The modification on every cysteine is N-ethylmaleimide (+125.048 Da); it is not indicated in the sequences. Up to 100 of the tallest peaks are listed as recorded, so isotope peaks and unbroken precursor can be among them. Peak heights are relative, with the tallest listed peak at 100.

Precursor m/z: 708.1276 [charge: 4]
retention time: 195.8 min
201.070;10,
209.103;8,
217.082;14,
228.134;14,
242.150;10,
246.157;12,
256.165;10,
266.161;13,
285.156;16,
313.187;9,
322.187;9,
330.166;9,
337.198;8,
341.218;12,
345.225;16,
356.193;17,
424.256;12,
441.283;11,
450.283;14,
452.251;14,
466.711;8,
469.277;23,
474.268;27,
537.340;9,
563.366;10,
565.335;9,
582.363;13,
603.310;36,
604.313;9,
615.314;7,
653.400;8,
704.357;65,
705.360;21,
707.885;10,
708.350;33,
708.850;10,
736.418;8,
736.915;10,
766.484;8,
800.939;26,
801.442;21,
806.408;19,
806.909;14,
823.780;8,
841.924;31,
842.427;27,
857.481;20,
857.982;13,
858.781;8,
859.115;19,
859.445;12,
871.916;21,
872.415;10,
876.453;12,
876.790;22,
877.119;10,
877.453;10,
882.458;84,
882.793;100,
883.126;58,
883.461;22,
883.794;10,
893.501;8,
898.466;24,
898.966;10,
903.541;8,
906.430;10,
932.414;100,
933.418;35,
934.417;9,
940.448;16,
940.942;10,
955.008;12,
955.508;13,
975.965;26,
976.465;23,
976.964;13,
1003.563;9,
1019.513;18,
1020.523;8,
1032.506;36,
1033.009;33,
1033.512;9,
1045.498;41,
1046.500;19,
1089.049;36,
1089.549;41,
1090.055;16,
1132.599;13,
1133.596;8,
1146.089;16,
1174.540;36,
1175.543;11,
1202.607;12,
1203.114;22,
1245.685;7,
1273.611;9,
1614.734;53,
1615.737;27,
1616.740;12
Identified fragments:
246.157	y2+
345.225	y3+
474.268	y4+
603.310	y5+
704.357	y6+
932.414	y7+
466.711	y7++
1045.498	y8+
1174.540	y9+
1273.611	y10+
1614.734	y13+
871.916	y14++
940.448	y15++
975.965	y16++
1032.506	y17++
1089.049	y18++
1202.607	y20++
858.781	y22+++
882.458	y23+++
256.165	b3+
313.187	b4+
653.400	b7+
766.484	b8+
209.103	int(AH)
228.134	int(IN)
242.150	int(IAG)
266.161	int(HK)
285.156	int(GIN)
322.187	int(IAH)
337.198	int(AHK)
341.218	int(INL)
356.193	int(AGIN)
450.283	int(IAHK)
604.313	y5+ M+1
705.360	y6+ M+1
859.115	y22+++ M+1
859.445	y22+++ M+2
872.415	y14++ M+1
882.793	y23+++ M+1
883.126	y23+++ M+2
883.461	y23+++ M+3
933.418	y7+ M+1
934.417	y7+ M+2
940.942	y15++ M+1
976.465	y16++ M+1
976.964	y16++ M+2
1033.009	y17++ M+1
1033.512	y17++ M+2
1046.500	y8+ M+1
1089.549	y18++ M+1
1090.055	y18++ M+2
1175.543	y9+ M+1
1203.114	y20++ M+1
1615.737	y13+ M+1
1616.740	y13+ M+2
Leading candidate: AIAGINLLIAHKPDEVEICTEEVAR (confidence 0.99)
PTMs: only the fixed ones
Molecular formula: C124H205N33O40S
Calculated monoisotopic mass: 2828.4742 Da
Precursor error: +2.5 ppm
Bonds covered: 19 of 24
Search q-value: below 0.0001
Precursor neutral mass: 2828.481 Da
Order taken from the database: A1-I2, N6-L7, P13-E15, A24-R25

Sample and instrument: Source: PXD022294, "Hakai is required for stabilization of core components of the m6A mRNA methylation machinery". Organism of origin: Drosophila melanogaster. Protein cleavage by trypsin. Precursors were fragmented using HCD; instrument: Q Exactive Plus.